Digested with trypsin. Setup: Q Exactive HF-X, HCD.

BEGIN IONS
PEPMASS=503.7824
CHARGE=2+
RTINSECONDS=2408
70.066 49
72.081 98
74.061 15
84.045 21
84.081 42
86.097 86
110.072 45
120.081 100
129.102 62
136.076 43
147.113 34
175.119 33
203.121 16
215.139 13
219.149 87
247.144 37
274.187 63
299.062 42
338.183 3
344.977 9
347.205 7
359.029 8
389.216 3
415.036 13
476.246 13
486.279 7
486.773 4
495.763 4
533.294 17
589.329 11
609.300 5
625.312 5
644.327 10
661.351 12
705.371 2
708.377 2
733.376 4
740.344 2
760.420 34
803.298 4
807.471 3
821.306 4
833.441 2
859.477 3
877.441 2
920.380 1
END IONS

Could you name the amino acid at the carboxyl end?
Lysine, K.

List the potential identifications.
  FVVQGTEVK, secure

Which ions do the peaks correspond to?
imm(V) = 72.081 | imm(T) = 74.061 | imm(E-H2O) = 84.045 | imm(K-NH3) = 84.081 | imm(F) = 120.081 | y1-H2O = 129.102 | y1 = 147.113 | a2 = 219.149 | b2 = 247.144 | y5 = 533.294 | y6-NH3 = 644.327 | y6 = 661.351 | y7 = 760.420